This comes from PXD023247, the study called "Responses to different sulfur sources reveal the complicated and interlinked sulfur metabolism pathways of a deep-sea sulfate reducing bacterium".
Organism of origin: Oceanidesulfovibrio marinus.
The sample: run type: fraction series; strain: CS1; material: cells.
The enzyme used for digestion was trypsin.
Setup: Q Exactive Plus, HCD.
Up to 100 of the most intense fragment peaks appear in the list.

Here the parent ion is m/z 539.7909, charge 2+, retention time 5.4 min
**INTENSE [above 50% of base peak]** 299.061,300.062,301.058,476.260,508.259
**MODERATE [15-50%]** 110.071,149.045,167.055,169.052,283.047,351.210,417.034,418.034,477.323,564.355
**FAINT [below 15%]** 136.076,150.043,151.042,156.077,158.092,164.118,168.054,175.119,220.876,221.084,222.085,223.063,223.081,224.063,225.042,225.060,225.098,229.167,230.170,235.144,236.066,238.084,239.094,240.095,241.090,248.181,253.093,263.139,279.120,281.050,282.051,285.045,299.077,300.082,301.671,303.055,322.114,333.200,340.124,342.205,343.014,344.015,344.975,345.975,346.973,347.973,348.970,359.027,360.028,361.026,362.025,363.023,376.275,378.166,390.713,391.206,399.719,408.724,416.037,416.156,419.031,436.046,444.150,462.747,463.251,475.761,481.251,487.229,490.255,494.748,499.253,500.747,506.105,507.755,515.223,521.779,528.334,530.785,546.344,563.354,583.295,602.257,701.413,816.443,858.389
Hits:
#1 VYDHSTK[+229.1629] | 0.98
Chemical formula: C45[13C]4H76N11[15N]O15
Theoretical neutral mass: 1077.5658 Da
Cleavages seen: 6 of 6
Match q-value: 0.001
Protein: OmpH family outer membrane protein (DQK91_20255, A0A6P1ZAS1)
Protein's organism: Oceanidesulfovibrio marinus
Interpreted peaks: 564.355 -> y3 | 351.210 -> y4^2 | 110.071 -> Imm-H | 477.323 -> y2 | 408.724 -> y5^2 | 235.144 -> a2 | 342.205 -> y4-18^2 | 136.076 -> Imm-Y | 399.719 -> y5-18^2 | 490.255 -> y6^2 | 530.785 -> precursor-18^2 | 376.275 -> y1 | 487.229 -> a4 | 701.413 -> y4 | 816.443 -> y5 | 230.170 -> tag ion | 481.251 -> y6-18^2 | 515.223 -> b4 | 416.156 -> internal YDH | 263.139 -> b2 | 546.344 -> y3-18 | 602.257 -> b5 | 340.124 -> internal DHS | 322.114 -> internal DHS-18 | 378.166 -> b3